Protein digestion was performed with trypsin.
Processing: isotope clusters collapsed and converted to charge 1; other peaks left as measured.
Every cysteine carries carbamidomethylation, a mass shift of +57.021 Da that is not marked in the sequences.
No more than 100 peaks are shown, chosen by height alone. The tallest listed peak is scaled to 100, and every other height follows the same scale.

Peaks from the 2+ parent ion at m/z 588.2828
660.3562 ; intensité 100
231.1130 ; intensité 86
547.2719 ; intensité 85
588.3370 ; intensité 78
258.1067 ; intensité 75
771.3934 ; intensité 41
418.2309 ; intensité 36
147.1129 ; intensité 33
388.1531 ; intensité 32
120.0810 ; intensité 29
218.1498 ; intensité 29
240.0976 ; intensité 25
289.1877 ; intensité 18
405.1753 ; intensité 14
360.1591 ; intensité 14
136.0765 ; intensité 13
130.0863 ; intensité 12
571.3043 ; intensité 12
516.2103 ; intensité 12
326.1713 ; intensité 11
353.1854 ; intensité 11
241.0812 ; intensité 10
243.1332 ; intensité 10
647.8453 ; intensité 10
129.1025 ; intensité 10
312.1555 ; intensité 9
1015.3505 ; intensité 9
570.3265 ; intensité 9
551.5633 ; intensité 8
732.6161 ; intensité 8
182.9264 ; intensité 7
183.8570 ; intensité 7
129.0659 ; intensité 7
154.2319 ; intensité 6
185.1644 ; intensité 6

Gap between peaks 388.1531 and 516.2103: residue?
The peaks are 128.0572 apart, matching glutamine (Q) with residue mass 128.0586.

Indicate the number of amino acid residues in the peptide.
10 residues long.

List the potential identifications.
- [-17.0265]-QFEQLEEAAK, high

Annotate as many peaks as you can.
- 120.0810: imm F
- 129.1025: y1-H2O
- 130.0863: y1-NH3
- 147.1129: y1
- 218.1498: y2
- 231.1130: a2
- 240.0976: EQ-H2O internal
- 243.1332: LE internal
- 258.1067: EQ internal
- 289.1877: y3
- 360.1591: a3
- 388.1531: b3
- 405.1753: FEQ internal
- 418.2309: y4
- 516.2103: b4
- 547.2719: y5
- 660.3562: y6
- 771.3934: y7-NH3

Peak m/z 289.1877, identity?
Identity of m/z 289.1877: y3 - the last 3 residues (AAK), charge 1+.

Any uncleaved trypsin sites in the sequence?
None.

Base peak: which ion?
The peak at m/z 660.3562 is y6: the last 6 residues (LEEAAK), charge 1+.